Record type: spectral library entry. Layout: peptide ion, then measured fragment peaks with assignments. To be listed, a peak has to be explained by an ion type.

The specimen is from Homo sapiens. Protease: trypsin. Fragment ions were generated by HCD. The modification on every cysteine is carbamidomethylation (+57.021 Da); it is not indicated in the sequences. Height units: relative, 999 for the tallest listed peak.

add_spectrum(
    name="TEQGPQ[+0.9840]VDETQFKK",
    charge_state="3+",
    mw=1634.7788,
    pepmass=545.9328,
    peaks=[(120.081, 62, "imm F"), (129.102, 459, "y(1)-H2O"), (130.087, 141, "y(1)-NH3"), (147.113, 191, "y(1)"), (203.103, 999, "a(2)"), (213.086, 57, "b(2)-H2O"), (231.097, 444, "b(2)"), (275.208, 153, "y(2)"), (283.140, 52, "int. QGP"), (284.124, 205, "int. GPQ[+0.9840]"), (326.171, 120, "int. PQ[+0.9840]V"), (341.148, 102, "b(3)-H2O"), (359.155, 63, "b(3)"), (422.277, 205, "y(3)"), (448.226, 125, "y(7)++"), (532.328, 54, "y(4)-H2O"), (553.278, 127, "y(9)-H2O++"), (610.814, 173, "y(10)++"), (639.325, 278, "y(11)++"), (651.383, 278, "y(5)"), (694.345, 422, "y(12)-H2O++"), (780.425, 327, "y(6)"), (895.451, 728, "y(7)"), (1123.569, 64, "y(9)")]
)
Match probability: 99%

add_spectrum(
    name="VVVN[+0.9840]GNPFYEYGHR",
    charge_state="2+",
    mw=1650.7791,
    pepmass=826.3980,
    peaks=[(136.075, 56, "imm Y"), (171.149, 401, "a(2)"), (175.118, 75, "y(1)"), (199.143, 471, "b(2)"), (215.101, 52, "int. VN[+0.9840]"), (272.123, 43, "int. VN[+0.9840]G"), (287.098, 54, "int. N[+0.9840]GN"), (298.212, 60, "b(3)"), (369.198, 78, "y(3)"), (371.192, 36, "int. VVN[+0.9840]G"), (386.166, 72, "int. VN[+0.9840]GN"), (413.239, 24, "b(4)"), (532.262, 115, "y(4)"), (534.745, 215, "y(8)++"), (584.299, 38, "b(6)"), (661.301, 126, "y(5)"), (677.792, 35, "y(11)++"), (718.814, 31, "y(12)-NH3++"), (727.323, 70, "y(12)++"), (768.350, 26, "y(13)-NH3++"), (817.883, 29, "precursor-NH3++"), (824.366, 165, "y(6)"), (971.430, 116, "y(7)"), (1051.454, 51, "y(8)-NH3"), (1068.484, 999, "y(8)"), (1182.531, 120, "y(9)"), (1239.547, 270, "y(10)"), (1354.573, 382, "y(11)"), (1453.643, 367, "y(12)")]
)
Match probability: 99%

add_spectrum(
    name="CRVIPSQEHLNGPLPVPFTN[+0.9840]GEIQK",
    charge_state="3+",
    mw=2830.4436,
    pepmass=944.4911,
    peaks=[(110.072, 328, "imm H"), (120.081, 105, "imm F"), (129.102, 191, "y(1)-H2O"), (130.086, 170, "y(1)-NH3"), (147.113, 248, "y(1)"), (155.083, 57, "int. GP"), (169.134, 67, "int. PV-CO"), (197.129, 80, "int. PV"), (257.162, 80, "y(2)-H2O"), (258.145, 68, "y(2)-NH3"), (275.174, 54, "y(2)"), (388.257, 108, "y(3)"), (529.292, 341, "b(4)"), (554.274, 644, "b(9)++"), (574.323, 405, "y(5)"), (610.819, 259, "b(10)++"), (658.817, 59, "b(11)-H2O++"), (667.834, 551, "b(11)++"), (689.349, 222, "y(6)"), (696.348, 372, "b(12)++"), (744.883, 199, "b(13)++"), (790.387, 71, "y(7)"), (792.905, 110, "b(14)-NH3++"), (801.419, 614, "b(14)++"), (841.426, 88, "b(7)"), (899.474, 740, "b(16)++"), (899.977, 897, "b(16)++ isotope"), (938.482, 266, "precursor-H2O+++"), (970.476, 307, "b(8)"), (1034.517, 999, "y(9)"), (1107.526, 76, "b(9)"), (1230.637, 593, "y(11)"), (1497.794, 103, "y(14)")]
)
Match probability: 99%

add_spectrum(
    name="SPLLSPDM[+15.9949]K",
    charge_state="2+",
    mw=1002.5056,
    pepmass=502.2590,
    peaks=[(129.102, 659, "y(1)-H2O"), (130.086, 216, "y(1)-NH3"), (147.113, 463, "y(1)"), (157.097, 910, "a(2)"), (185.092, 981, "b(2)"), (230.150, 276, "y(2)-CH4SO"), (280.166, 260, "b(3)-H2O"), (294.148, 762, "y(2)"), (298.176, 875, "b(3)"), (383.266, 147, "a(4)"), (409.175, 121, "y(3)"), (411.261, 229, "b(4)"), (442.230, 483, "y(4)-CH4SO"), (447.155, 74, "int. SPDM[+15.9949]"), (458.742, 297, "y(8)++"), (488.221, 78, "y(4)-H2O"), (506.229, 924, "y(4)"), (529.263, 529, "y(5)-CH4SO"), (575.250, 163, "y(5)-H2O"), (593.260, 999, "y(5)"), (642.347, 414, "y(6)-CH4SO"), (688.334, 157, "y(6)-H2O"), (706.344, 785, "y(6)"), (755.425, 351, "y(7)-CH4SO"), (819.429, 425, "y(7)")]
)
Match probability: 99%